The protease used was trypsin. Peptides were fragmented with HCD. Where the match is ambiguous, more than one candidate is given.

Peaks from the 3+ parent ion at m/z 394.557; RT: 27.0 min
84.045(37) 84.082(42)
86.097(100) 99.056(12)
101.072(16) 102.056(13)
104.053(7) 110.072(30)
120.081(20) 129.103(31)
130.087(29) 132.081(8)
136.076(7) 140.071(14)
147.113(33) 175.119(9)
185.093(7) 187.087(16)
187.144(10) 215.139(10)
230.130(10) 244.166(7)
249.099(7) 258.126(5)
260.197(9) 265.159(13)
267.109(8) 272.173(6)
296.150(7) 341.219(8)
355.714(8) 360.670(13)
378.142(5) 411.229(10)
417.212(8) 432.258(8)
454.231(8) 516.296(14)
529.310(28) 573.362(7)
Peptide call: QTIEHELALK
Estimated confidence: very likely, 90%
Monoisotopic mass: 1180.6452 Da; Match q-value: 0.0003
Fragment annotation: Imm-E-H2O at 84.045, Imm-K-NH3 at 84.082, Imm-L/I at 86.097, a1+ at 101.072, Imm-E at 102.056, Imm-H at 110.072, y1-H2O+ at 129.103, y1-NH3+ at 130.087, y1+ at 147.113, int TI-CO at 187.144, int TI at 215.139, int EH-H2O at 249.099, y2+ at 260.197, int EH at 267.109, b5-H2O++ at 296.150, y6++ at 355.714, b6-H2O++ at 360.670, y7-H2O++ at 411.229, b7-H2O++ at 417.212, b4-H2O+ at 454.231, y5+ at 573.362